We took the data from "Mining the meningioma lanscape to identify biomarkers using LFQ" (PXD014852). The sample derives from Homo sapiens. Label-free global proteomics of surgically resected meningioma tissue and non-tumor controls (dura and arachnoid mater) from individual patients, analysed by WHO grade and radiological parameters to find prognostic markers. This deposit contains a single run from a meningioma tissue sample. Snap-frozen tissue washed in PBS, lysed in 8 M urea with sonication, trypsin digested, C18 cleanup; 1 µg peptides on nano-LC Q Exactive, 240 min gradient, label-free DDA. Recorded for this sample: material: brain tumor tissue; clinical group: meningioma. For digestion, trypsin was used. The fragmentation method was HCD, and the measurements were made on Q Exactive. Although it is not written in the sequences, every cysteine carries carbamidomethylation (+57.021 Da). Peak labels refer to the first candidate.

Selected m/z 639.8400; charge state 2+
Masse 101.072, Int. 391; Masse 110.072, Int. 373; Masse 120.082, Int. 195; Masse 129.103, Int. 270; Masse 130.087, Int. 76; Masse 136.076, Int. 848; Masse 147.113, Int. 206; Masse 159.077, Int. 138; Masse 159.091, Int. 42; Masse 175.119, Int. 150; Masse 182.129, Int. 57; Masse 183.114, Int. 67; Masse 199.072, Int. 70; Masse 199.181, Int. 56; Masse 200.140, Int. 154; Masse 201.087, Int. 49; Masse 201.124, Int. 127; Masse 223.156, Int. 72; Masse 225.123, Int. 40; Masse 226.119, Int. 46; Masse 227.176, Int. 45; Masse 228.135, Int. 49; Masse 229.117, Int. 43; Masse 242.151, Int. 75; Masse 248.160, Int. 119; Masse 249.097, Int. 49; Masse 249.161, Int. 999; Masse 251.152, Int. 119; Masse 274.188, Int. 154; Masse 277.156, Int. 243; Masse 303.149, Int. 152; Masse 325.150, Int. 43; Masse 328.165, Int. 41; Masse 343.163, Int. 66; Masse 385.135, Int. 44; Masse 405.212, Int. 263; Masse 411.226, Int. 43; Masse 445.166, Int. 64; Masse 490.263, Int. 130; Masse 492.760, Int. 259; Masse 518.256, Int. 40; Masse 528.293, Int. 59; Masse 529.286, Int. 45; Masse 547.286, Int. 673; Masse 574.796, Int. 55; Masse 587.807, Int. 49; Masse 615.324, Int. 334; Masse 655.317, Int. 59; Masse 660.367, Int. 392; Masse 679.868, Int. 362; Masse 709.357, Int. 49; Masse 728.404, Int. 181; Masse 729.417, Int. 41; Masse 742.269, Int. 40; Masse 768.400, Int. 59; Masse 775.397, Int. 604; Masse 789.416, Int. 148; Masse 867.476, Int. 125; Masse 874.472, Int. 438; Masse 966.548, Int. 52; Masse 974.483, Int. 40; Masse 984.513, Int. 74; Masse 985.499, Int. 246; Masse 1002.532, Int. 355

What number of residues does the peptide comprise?
12 residues in total.

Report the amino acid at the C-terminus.
K, that is, lysine.

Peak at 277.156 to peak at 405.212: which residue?
Observed 128.056, residue mass 128.059, matched to glutamine (Q).

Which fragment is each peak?
101.072 [Imm-Q] | 129.103 [y1-H2O] | 130.087 [y1-NH3] | 136.076 [Imm-Y] | 147.113 [y1] | 200.140 [int QV-CO] | 201.124 [int DI-CO] | 228.135 [int QV] | 229.117 [int DI] | 242.151 [int IQ] | 248.160 [y2] | 249.161 [a2] | 277.156 [b2] | 343.163 [int QVD] | 405.212 [b3] | 490.263 [y5] | 492.760 [y10-H2O(2+)] | 547.286 [y6] | 660.367 [y7] | 775.397 [y8] | 789.416 [b7] | 874.472 [y9] | 984.513 [y10-H2O] | 985.499 [y10-NH3] | 1002.532 [y10]

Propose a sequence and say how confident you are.
YIQVDIGGGQTK, 0.99